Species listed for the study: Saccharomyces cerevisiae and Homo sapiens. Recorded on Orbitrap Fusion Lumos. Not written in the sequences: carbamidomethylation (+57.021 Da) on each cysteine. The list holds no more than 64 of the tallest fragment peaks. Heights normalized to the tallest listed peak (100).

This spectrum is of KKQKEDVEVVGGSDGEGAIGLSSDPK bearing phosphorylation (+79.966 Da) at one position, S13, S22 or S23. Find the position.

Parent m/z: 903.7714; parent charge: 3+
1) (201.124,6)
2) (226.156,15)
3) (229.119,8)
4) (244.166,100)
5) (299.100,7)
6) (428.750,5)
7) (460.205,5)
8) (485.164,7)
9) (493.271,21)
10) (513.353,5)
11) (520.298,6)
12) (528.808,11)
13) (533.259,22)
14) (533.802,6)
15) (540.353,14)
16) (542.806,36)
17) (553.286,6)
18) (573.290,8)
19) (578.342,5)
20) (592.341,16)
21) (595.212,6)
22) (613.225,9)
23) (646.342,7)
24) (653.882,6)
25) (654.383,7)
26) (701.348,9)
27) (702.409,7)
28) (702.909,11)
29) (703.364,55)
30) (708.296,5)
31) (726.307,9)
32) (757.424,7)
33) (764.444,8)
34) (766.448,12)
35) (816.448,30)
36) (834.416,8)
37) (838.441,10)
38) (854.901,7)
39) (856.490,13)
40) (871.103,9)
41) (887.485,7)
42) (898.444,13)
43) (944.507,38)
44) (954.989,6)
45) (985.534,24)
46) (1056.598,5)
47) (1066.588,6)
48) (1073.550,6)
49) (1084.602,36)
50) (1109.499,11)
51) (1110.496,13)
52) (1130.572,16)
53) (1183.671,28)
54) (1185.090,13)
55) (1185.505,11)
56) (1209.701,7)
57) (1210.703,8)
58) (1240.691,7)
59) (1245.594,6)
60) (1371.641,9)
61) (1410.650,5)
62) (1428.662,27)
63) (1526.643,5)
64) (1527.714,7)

S13 bears the modification, and the peptide is KKQKEDVEVVGGS[Phospho]DGEGAIGLSSDPK. The signal assigned to y7+ at 703.364, y8+ at 816.448 and y10+ at 944.507 is compatible with S13 and not with S22. Modification at S13 explains y7+ at 703.364, y8+ at 816.448 and y10+ at 944.507; modification at S23 does not.

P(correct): 0.99
Identified fragments:
| m/z | ion |
|---|---|
| 244.166 | y2+ +PK |
| 533.259 | y5+ +SSD |
| 646.342 | y6+ +L |
| 703.364 | y7+ +G |
| 816.448 | y8+ +I |
| 887.485 | y9+ +A |
| 944.507 | y10+ +G |
| 1073.550 | y11+ +E |
| 1130.572 | y12+ +G |
| 1245.594 | y13+ +D |
| 1526.643 | y16+ +GGS[Phospho] |
| 513.353 | b4+ |
| 757.424 | b6+ +ED |
| 856.490 | b7+ +V |
| 428.750 | b7++ |
| 985.534 | b8+ +E |
| 493.271 | b8++ |
| 1084.602 | b9+ +V |
| 542.806 | b9++ |
| 1183.671 | b10+ +V |
| 592.341 | b10++ |
| 1240.691 | b11+ +G |
| 226.156 | y2-H2O+ |
| 1371.641 | y15-H3PO4+ |
| 726.307 | y15-H2O++ |
| 1428.662 | y16-H3PO4+ |
| 1066.588 | b9-H2O+ |
| 533.802 | b9-H2O++ |
| 834.416 | b16-H3PO4++ |
| 898.444 | b18-H3PO4++ |
| 954.989 | b19-H3PO4++ |
| 1056.598 | a9+ |
| 201.124 | internal LS |
| 229.119 | internal VE |